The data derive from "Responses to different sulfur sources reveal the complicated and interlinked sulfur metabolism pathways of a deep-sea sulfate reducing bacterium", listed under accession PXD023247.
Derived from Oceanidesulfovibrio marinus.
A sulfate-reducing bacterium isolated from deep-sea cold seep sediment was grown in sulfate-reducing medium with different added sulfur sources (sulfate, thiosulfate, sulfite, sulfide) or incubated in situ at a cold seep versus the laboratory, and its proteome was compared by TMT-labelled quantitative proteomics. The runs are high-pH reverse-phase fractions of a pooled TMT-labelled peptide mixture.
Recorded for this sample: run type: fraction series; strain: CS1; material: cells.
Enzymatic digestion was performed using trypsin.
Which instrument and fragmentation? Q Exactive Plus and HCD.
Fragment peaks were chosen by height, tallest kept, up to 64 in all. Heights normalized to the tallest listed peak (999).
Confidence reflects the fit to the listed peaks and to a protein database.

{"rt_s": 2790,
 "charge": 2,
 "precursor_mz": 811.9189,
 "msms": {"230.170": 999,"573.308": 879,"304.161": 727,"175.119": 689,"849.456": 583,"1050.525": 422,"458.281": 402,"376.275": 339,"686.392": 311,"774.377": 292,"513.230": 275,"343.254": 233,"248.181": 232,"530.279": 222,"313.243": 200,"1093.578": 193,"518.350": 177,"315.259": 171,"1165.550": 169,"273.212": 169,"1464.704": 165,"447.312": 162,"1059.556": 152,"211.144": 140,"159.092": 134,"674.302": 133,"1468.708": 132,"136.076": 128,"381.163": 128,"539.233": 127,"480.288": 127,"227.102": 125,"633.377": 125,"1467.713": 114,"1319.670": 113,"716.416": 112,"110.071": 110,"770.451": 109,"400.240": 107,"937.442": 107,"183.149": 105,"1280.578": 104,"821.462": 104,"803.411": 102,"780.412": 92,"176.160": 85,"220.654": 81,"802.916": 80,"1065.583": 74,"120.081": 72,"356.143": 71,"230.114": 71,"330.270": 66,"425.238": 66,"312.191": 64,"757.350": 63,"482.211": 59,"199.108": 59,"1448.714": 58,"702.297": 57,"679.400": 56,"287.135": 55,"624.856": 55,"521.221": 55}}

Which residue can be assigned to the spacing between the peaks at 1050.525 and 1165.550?
Gap: 115.025 | Match: aspartate (D) | Residue mass: 115.027

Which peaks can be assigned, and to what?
{"y1 +R": 175.119, "y2 +E": 304.161, "y6": 774.377, "y7 +Y": 937.442, "y8 +L": 1050.525, "y9 +D": 1165.550, "y10 +N(deam)": 1280.578, "b1 +(tmt)-L": 343.254, "b2 +N(deam)": 458.281, "b3 +D": 573.308, "b4 +L": 686.392, "b5 +Y": 849.456, "b7 +PF": 1093.578, "b9 +PE": 1319.670, "b10 +E": 1448.714, "y2-NH3": 287.135, "y4-NH3": 513.230, "y6-NH3": 757.350, "a1": 315.259, "a5": 821.462, "a7": 1065.583, "p-H2O^2": 802.916, "int(PE-CO)": 199.108, "int(PE)": 227.102, "int(PEE)": 356.143, "imm. F": 120.081, "imm. Y": 136.076, "cleaved tag": 230.170, "p-H2O^2 M+1": 803.411}

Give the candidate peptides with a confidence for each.
(tmt)-LN(deam)DLYPFPEER [99%]

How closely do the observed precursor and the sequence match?
Calculated m/z: 811.9168; error: +2.6 ppm.

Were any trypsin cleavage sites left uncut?
No.